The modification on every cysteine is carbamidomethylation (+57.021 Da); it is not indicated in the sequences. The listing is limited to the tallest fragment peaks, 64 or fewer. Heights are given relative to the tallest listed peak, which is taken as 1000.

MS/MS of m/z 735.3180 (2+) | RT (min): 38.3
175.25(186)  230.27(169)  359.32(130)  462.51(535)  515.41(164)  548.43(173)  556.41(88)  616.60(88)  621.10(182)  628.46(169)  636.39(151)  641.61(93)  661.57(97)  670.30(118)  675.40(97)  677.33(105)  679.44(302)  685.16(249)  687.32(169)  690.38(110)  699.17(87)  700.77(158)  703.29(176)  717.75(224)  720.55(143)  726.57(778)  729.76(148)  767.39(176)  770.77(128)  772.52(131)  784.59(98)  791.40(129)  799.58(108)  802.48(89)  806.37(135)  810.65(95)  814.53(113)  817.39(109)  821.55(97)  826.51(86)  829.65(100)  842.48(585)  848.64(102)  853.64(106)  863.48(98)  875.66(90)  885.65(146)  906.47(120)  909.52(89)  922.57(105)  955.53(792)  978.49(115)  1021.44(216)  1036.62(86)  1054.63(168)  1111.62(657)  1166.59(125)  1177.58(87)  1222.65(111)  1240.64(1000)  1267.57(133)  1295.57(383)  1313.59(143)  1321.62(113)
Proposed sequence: MGSGVDRMGSGMER (confident, 99%)
Mods: none | Intensity explained: 27% | Source protein: Heterogeneous nuclear ribonucleoprotein M isoform X2 (HNRNPM, A0A6J0SJE8) | Residues the ladder does not order: M1-G2, S3-D6, G9-S10, G11-M12
Fragment assignments:
726.57	parent-18^2+
462.51	y8^2+
1295.57	b13
1021.44	y9-17
175.25	y1
703.29	b7
767.39	y7
636.39	y6
1166.59	b12
906.47	y8-17
978.49	b10
1321.62	y13-17
817.39	b8-17
641.61	y12^2+
1177.58	y11-17

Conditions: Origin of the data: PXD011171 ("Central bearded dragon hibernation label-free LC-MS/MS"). Organism: Pogona vitticeps. Cleaved with trypsin. The instrument in this experiment was Orbitrap Fusion Lumos. Fragment m/z values are accurate only to about 0.5.